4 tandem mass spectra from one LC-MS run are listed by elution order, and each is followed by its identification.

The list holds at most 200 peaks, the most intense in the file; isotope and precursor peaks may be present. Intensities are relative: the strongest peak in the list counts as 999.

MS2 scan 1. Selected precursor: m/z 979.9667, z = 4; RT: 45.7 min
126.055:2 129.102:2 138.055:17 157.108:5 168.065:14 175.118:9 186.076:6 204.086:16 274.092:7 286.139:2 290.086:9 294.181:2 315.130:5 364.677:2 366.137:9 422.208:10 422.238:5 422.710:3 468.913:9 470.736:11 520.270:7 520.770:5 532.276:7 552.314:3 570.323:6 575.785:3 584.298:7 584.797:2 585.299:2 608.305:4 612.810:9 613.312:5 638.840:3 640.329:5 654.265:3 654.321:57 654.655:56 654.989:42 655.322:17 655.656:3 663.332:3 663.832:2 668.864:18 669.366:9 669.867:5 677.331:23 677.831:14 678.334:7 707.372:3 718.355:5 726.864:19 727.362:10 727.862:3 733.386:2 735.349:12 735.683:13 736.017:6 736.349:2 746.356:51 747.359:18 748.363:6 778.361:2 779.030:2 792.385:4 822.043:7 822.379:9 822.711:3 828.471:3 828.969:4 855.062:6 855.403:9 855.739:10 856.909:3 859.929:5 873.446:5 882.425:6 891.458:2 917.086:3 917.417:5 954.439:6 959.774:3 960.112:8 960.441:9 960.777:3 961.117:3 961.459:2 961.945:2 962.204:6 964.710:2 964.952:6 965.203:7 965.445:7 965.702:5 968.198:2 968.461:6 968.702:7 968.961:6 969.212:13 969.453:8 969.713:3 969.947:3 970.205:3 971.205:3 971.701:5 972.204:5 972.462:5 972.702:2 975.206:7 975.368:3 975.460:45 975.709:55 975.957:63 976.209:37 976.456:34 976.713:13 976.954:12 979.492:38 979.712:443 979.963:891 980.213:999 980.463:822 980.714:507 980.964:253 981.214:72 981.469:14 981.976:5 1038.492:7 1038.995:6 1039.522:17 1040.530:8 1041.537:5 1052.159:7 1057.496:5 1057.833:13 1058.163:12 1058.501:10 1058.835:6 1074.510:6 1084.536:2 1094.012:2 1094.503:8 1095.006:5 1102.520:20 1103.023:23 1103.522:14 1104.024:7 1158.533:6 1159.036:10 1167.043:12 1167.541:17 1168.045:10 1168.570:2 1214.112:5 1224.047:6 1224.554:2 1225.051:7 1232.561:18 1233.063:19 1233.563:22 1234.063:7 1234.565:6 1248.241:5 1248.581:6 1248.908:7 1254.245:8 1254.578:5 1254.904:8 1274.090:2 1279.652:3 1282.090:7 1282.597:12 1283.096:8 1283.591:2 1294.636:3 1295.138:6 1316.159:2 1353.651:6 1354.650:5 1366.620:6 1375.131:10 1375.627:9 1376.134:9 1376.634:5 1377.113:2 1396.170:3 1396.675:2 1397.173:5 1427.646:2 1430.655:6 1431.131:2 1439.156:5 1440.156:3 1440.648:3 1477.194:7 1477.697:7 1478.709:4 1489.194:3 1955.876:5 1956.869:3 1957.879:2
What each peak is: y1 = 175.118, y8(2+) = 532.276, y10(2+) = 638.840, y11(3+) = 468.913, y15(2+) = 859.929, y17(3+) = 654.321, y18(2+) = 1038.492, y20(2+) = 1102.520, y20(3+) = 735.349, y21(2+) = 1167.043, y21(3+) = 778.361, y22(2+) = 1232.561, y22(3+) = 822.043, y23(2+) = 1282.090, y23(3+) = 855.062, y25(2+) = 1375.131, y25(3+) = 917.086, y26(2+) = 1439.156, y26(3+) = 959.774, y29(3+) = 1057.496, b6 = 746.356, b7(2+) = 422.208, b8(2+) = 470.736, b9 = 1039.522, b9(2+) = 520.270, b10(2+) = 584.298, b11(2+) = 612.810, b12 = 1353.651, b12(2+) = 677.331, b13(2+) = 726.864, b14(2+) = 792.385, b15(2+) = 856.909, b18 = 1955.876, y1-H2O = 157.108, y17-NH3(2+) = 972.462, y20-NH3(2+) = 1094.012, y21-NH3(2+) = 1158.533, y22-NH3(2+) = 1224.047, y25-NH3(2+) = 1366.620, y26-NH3(2+) = 1430.655, b6-H2O(2+) = 364.677, b10-NH3(2+) = 575.785, b13-NH3(2+) = 718.355, p-H2O(4+) = 975.206, p-NH3(4+) = 975.460, p(4+) = 979.712, GEV internal = 286.139, PPV internal = 294.181, QGE internal = 315.130, PPVQ internal = 422.238, PPVQGE internal = 608.305, b7(2+) iso1 = 422.710, b9(2+) iso1 = 520.770, b10(2+) iso1 = 584.797, b10(2+) iso2 = 585.299, b11(2+) iso1 = 613.312, y17(3+) iso1 = 654.655, y17(3+) iso2 = 654.989, y17(3+) iso3 = 655.322, b12(2+) iso1 = 677.831, b12(2+) iso2 = 678.334, b13(2+) iso1 = 727.362, b13(2+) iso2 = 727.862, y20(3+) iso1 = 735.683, y20(3+) iso2 = 736.017, y20(3+) iso3 = 736.349, b6 iso1 = 747.359, b6 iso2 = 748.363, y22(3+) iso1 = 822.379, y22(3+) iso2 = 822.711, y23(3+) iso1 = 855.403, y23(3+) iso2 = 855.739, y25(3+) iso1 = 917.417, y26(3+) iso1 = 960.112, y26(3+) iso2 = 960.441, y26(3+) iso3 = 960.777, p-NH3(4+) iso1 = 975.709, p-NH3(4+) iso2 = 975.957, p-NH3(4+) iso3 = 976.209, p(4+) iso1 = 979.963, p(4+) iso2 = 980.213, p(4+) iso3 = 980.463, y18(2+) iso1 = 1038.995, b9 iso1 = 1040.530, b9 iso2 = 1041.537, y29(3+) iso1 = 1057.833, y29(3+) iso2 = 1058.163, y29(3+) iso3 = 1058.501, y20(2+) iso1 = 1103.023, y20(2+) iso2 = 1103.522, y20(2+) iso3 = 1104.024, y21-NH3(2+) iso1 = 1159.036, y21(2+) iso1 = 1167.541, y21(2+) iso2 = 1168.045, y22-NH3(2+) iso1 = 1224.554, y22(2+) iso1 = 1233.063, y22(2+) iso2 = 1233.563, y22(2+) iso3 = 1234.063, y23(2+) iso1 = 1282.597, y23(2+) iso2 = 1283.096, y23(2+) iso3 = 1283.591, b12 iso1 = 1354.650, y25(2+) iso1 = 1375.627, y25(2+) iso2 = 1376.134, y25(2+) iso3 = 1376.634, b18 iso1 = 1956.869, b18 iso2 = 1957.879
Likeliest peptide: RPQYSNPPVQGEVMEGADNQGAGEQGRPVRQNMYR via the M+1 peak
Assignment confidence: 90%

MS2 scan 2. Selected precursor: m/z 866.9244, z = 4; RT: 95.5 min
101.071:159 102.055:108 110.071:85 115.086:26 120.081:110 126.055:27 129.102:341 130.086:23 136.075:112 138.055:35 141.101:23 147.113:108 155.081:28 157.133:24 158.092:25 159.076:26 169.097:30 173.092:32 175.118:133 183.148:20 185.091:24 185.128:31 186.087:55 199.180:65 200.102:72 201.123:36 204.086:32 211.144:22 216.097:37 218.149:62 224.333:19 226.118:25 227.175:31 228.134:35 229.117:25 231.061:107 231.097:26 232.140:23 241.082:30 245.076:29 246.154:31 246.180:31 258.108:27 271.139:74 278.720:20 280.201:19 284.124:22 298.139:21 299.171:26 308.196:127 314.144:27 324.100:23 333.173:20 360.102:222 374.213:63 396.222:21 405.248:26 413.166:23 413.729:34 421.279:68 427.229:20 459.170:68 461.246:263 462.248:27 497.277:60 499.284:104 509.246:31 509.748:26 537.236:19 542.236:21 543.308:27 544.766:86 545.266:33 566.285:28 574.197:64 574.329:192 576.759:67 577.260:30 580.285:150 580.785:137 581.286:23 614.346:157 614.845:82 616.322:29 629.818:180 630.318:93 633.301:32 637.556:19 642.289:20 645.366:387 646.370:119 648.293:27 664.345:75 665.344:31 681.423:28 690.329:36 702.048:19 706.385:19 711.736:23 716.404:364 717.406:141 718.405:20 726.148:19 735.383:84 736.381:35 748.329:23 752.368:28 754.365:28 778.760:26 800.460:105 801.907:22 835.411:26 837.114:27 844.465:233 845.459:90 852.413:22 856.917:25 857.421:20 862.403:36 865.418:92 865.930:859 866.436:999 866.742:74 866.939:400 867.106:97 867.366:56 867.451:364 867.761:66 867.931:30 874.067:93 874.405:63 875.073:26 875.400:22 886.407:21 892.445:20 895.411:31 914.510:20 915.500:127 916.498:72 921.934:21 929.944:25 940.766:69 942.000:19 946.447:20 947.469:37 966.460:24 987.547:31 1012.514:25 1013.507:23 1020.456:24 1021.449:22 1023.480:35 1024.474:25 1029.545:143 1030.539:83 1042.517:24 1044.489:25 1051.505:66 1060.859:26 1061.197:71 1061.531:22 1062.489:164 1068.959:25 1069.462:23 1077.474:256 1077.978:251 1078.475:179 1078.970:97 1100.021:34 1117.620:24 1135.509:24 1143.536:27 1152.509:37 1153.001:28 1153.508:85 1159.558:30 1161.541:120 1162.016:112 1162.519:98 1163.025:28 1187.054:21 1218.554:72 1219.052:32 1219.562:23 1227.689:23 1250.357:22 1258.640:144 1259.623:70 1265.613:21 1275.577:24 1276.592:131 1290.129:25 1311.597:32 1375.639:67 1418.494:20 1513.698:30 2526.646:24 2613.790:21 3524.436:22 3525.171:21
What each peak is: y1 = 175.118, y2 = 246.154, y3 = 374.213, y4 = 461.246, y5 = 574.329, y6 = 645.366, y7 = 716.404, y8 = 844.465, y9 = 915.500, y10 = 1029.545, y20(2+) = 1042.517, y21(2+) = 1100.021, b3 = 405.248, b5 = 664.345, b6 = 735.383, b7 = 895.411, b8 = 1023.480, b9 = 1152.509, b9(2+) = 576.759, b10 = 1265.613, b10(2+) = 633.301, b16(3+) = 642.289, b17(2+) = 1020.456, b18(2+) = 1077.474, b23(3+) = 874.067, y1-NH3 = 158.092, y8-H2O(2+) = 413.729, y10-NH3 = 1012.514, b18-NH3(2+) = 1068.959, p-NH3(4+) = 862.403, AQA internal = 271.139, ALN internal = 299.171, NAQ internal = 314.144, NPAL internal = 396.222, LNAQ internal = 427.229, imm. Q = 101.071, imm. E = 102.055, imm. Y = 136.075, y4 iso1 = 462.248, b9(2+) iso1 = 577.260, y6 iso1 = 646.370, b5 iso1 = 665.344, y7 iso1 = 717.406, y7 iso2 = 718.405, b6 iso1 = 736.381, b23(3+) iso1 = 874.405, y9 iso1 = 916.498, y10 iso1 = 1030.539, b18-NH3(2+) iso1 = 1069.462, b18(2+) iso1 = 1077.978, b18(2+) iso2 = 1078.475, b18(2+) iso3 = 1078.970, b9 iso1 = 1153.508
Likeliest peptide: KIYC(cam)VAC(cam)QELDSDVDKDNPALNAQAALSQAR via the M+1 peak
Assignment confidence: 90%

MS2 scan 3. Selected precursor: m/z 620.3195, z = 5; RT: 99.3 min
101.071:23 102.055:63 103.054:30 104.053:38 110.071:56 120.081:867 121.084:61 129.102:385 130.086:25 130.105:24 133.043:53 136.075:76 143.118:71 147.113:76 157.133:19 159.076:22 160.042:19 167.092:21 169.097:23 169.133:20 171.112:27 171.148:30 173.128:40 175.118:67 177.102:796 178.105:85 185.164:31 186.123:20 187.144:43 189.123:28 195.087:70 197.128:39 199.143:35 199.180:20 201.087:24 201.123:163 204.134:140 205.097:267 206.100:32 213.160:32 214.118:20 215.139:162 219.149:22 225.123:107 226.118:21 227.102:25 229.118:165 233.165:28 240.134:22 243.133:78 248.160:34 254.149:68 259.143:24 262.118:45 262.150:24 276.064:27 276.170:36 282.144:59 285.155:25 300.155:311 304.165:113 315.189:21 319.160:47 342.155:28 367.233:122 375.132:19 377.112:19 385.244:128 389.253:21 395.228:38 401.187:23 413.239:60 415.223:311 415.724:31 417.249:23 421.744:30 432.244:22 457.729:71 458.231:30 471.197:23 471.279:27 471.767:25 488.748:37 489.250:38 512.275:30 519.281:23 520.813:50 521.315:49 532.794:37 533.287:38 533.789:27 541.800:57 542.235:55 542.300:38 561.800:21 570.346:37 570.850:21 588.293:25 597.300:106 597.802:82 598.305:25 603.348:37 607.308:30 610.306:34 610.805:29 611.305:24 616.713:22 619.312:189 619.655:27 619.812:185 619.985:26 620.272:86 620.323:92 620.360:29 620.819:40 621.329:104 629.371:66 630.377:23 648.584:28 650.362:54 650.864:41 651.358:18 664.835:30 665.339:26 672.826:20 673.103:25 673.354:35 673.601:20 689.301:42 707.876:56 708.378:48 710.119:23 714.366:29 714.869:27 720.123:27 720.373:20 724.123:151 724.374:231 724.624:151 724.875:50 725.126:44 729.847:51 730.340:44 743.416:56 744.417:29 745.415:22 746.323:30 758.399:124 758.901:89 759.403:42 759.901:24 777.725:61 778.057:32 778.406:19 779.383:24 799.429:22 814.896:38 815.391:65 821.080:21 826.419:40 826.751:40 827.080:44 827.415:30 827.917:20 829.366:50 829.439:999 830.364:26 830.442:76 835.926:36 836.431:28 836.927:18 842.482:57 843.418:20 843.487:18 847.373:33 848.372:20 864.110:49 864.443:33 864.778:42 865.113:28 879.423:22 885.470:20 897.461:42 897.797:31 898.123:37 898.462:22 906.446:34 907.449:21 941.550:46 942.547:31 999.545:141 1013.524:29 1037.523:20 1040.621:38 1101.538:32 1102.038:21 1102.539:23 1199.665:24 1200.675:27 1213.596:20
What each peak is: y1 = 147.113, y2 = 204.134, y3 = 319.160, y4 = 432.244, y9(2+) = 541.800, y13(3+) = 519.281, y19(2+) = 1101.538, y21(3+) = 826.419, y22(3+) = 864.110, b2 = 205.097, b3 = 262.118, b12(2+) = 664.835, b13(2+) = 714.366, b15(2+) = 835.926, y1-H2O = 129.102, y1-NH3 = 130.086, y2-H2O = 186.123, y9-H2O(2+) = 532.794, y9-NH3(2+) = 533.287, a2 = 177.102, p-H2O(5+) = 616.713, p(5+) = 620.323, GFV internal = 304.165, MDQ internal = 375.132, LFK internal = 389.253, GFVL internal = 417.249, imm. Q = 101.071, imm. E = 102.055, imm. M = 104.053, imm. H = 110.071, imm. F = 120.081, imm. F iso1 = 121.084, y1-H2O iso1 = 130.105, a2 iso1 = 178.105, b2 iso1 = 206.100, y9-NH3(2+) iso1 = 533.789, y9(2+) iso1 = 542.300, b12(2+) iso1 = 665.339, b13(2+) iso1 = 714.869, y21(3+) iso1 = 826.751, y21(3+) iso2 = 827.080, y21(3+) iso3 = 827.415, b15(2+) iso1 = 836.431, b15(2+) iso2 = 836.927, y22(3+) iso1 = 864.443, y22(3+) iso2 = 864.778, y22(3+) iso3 = 865.113, y19(2+) iso1 = 1102.038, y19(2+) iso2 = 1102.539
Likeliest peptide: GFGFVLFKESESVDKVMDQKEHKLN(deam)GK
Assignment confidence: 90%

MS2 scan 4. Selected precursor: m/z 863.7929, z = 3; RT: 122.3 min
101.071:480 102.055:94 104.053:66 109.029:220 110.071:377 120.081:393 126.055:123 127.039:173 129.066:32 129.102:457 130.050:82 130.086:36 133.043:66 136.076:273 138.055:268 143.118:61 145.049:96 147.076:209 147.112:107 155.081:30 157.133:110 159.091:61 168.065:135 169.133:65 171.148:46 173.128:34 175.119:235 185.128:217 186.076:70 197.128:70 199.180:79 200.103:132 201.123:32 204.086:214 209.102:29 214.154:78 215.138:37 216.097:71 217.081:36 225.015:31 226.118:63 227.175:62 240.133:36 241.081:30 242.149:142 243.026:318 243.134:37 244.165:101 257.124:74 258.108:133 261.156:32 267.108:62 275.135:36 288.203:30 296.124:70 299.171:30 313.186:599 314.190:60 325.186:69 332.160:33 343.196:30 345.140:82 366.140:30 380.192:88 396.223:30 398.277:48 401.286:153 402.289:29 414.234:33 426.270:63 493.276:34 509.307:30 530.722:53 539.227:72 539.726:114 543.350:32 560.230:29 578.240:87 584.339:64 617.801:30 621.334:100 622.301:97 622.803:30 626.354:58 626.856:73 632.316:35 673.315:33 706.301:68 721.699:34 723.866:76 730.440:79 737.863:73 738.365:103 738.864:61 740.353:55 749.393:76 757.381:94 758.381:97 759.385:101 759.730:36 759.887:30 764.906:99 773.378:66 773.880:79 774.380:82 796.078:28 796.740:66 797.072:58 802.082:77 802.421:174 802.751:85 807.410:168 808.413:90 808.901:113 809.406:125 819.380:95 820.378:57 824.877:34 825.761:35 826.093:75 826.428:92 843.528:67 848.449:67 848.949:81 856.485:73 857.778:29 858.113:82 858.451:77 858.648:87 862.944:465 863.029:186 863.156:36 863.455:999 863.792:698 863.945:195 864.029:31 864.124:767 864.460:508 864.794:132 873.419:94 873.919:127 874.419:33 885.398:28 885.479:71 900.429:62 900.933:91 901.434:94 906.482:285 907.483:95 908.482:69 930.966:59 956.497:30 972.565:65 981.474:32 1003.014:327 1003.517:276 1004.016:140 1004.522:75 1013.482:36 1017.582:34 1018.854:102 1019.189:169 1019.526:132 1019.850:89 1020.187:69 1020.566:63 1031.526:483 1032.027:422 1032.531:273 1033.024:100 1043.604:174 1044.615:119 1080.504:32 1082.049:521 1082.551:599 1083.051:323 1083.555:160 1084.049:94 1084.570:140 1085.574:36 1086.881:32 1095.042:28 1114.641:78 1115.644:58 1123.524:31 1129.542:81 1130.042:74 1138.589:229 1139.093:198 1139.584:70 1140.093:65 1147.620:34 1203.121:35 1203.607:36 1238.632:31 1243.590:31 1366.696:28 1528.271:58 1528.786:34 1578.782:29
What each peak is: y1 = 175.119, y2 = 288.203, y3 = 401.286, y6 = 730.440, y7 = 843.528, y8 = 972.565, y9 = 1043.604, y10 = 1114.641, y11(2+) = 626.354, y14(2+) = 848.449, y17(2+) = 1003.014, y18(2+) = 1031.526, y19(2+) = 1082.049, y20(2+) = 1138.589, y21(3+) = 802.082, y22(3+) = 825.761, b2 = 185.128, b3 = 313.186, b4 = 426.270, b6 = 584.339, b13(2+) = 737.863, b14(2+) = 773.378, b15(2+) = 808.901, b16(2+) = 873.419, b5-H2O = 509.307, a2 = 157.133, a4 = 398.277, p-NH3(3+) = 857.778, p(3+) = 863.455, QIT-H2O internal = 325.186, QIT internal = 343.196, AQIT internal = 414.234, imm. Q = 101.071, imm. E = 102.055, imm. H = 110.071, imm. C(cam) = 133.043, b3 iso1 = 314.190, y3 iso1 = 402.289, y11(2+) iso1 = 626.856, b13(2+) iso1 = 738.365, b13(2+) iso2 = 738.864, b14(2+) iso1 = 773.880, b14(2+) iso2 = 774.380, y21(3+) iso1 = 802.421, y21(3+) iso2 = 802.751, b15(2+) iso1 = 809.406, y22(3+) iso1 = 826.093, y22(3+) iso2 = 826.428, y14(2+) iso1 = 848.949, p-NH3(3+) iso1 = 858.113, p-NH3(3+) iso2 = 858.451, p(3+) iso1 = 863.792, p(3+) iso2 = 864.124, p(3+) iso3 = 864.460, b16(2+) iso1 = 873.919, b16(2+) iso2 = 874.419, y17(2+) iso1 = 1003.517, y17(2+) iso2 = 1004.016, y17(2+) iso3 = 1004.522, y18(2+) iso1 = 1032.027, y18(2+) iso2 = 1032.531, y18(2+) iso3 = 1033.024, y9 iso1 = 1044.615, y19(2+) iso1 = 1082.551, y19(2+) iso2 = 1083.051, y19(2+) iso3 = 1083.555, y10 iso1 = 1115.644, y20(2+) iso1 = 1139.093
Likeliest peptide: IAQITGPPDRC(cam)QHAAEIITDLLR via the M+1 peak
Assignment confidence: 90%

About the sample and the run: Species of origin: Homo sapiens. The study tests whether neural progenitor cells derived from patient induced pluripotent stem cells model a homoplasmic MT-ATP6 mitochondrial DNA mutation, and uses them for phenotype-based drug screening. The proteomics runs profile seven cell samples, each measured as a single unfractionated run and as strong cation exchange fractions. Cleaved with trypsin. Precursors were fragmented using HCD.